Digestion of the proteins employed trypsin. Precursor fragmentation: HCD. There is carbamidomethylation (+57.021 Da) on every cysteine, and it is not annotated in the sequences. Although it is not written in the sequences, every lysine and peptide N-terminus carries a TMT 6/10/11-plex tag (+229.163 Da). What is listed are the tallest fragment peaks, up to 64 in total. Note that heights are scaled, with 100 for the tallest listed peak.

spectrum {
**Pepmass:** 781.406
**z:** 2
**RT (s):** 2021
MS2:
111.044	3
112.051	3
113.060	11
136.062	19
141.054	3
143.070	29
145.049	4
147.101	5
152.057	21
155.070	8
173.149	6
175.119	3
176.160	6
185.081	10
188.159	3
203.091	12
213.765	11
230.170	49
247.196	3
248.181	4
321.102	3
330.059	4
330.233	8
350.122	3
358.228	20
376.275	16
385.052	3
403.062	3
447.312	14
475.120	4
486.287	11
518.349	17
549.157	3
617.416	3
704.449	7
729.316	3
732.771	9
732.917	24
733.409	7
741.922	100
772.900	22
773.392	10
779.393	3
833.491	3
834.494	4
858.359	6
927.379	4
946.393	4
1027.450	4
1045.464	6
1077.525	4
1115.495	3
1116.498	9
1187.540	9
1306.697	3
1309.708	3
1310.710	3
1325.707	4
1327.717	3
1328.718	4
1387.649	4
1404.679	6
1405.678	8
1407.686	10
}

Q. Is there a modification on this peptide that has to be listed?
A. Yes, it has phosphorylation on Y3.

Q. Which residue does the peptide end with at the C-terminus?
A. K = lysine.

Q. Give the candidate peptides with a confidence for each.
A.
1. QQY(ph)ESVAAK [0.99]

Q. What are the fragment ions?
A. intact tag at 230.170, b1 at 358.228, y3 at 518.349, y1 at 376.275, y2 at 447.312, b2 at 486.287, a1 at 330.233, y5 at 704.449, b4 at 858.359, b5-H2O at 927.379, b3 at 729.316, b7 at 1115.495, y4 at 617.416, y6 at 833.491

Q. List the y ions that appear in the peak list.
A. y1, y2, y3, y4, y5 and y6.

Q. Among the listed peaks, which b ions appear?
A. b1, b2, b3, b4 and b7.

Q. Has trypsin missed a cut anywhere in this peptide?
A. None.

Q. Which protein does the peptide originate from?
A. Vimentin (VIM, P08670), residues 274 to 282.